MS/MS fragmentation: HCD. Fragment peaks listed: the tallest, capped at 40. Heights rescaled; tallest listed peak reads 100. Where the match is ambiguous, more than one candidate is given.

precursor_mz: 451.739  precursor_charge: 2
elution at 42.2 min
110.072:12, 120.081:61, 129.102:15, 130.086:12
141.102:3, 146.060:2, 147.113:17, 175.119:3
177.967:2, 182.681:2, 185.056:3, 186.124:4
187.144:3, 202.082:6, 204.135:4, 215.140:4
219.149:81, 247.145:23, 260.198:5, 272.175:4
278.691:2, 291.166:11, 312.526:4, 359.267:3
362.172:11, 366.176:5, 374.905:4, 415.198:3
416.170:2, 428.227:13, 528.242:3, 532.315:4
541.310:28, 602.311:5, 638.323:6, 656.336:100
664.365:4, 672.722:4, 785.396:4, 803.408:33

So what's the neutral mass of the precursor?
A neutral mass of 901.463 Da follows from (m/z − 1.00728) × 2.

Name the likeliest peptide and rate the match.
1. VFDLHSGK (prob. 99%)

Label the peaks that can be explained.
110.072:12 immonium H, 120.081:61 immonium F, 129.102:15 y1-H2O, 130.086:12 y1-NH3
141.102:3 n/a, 146.060:2 n/a, 147.113:17 y1, 175.119:3 n/a
177.967:2 n/a, 182.681:2 n/a, 185.056:3 n/a, 186.124:4 y2-H2O
187.144:3 n/a, 202.082:6 n/a, 204.135:4 y2, 215.140:4 n/a
219.149:81 a2, 247.145:23 b2, 260.198:5 n/a, 272.175:4 n/a
278.691:2 n/a, 291.166:11 y3, 312.526:4 n/a, 359.267:3 n/a
362.172:11 b3, 366.176:5 int. DLH, 374.905:4 n/a, 415.198:3 n/a
416.170:2 n/a, 428.227:13 y4, 528.242:3 n/a, 532.315:4 n/a
541.310:28 y5, 602.311:5 n/a, 638.323:6 y6-H2O, 656.336:100 y6
664.365:4 n/a, 672.722:4 n/a, 785.396:4 y7-H2O, 803.408:33 y7

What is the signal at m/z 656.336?
The peak at m/z 656.336 belongs to y6, i.e. the last 6 residues (DLHSGK), charge 1+.

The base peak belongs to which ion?
The identity of the m/z 656.336 peak is y6: the last 6 residues (DLHSGK), charge 1+.

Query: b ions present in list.
b2 and b3.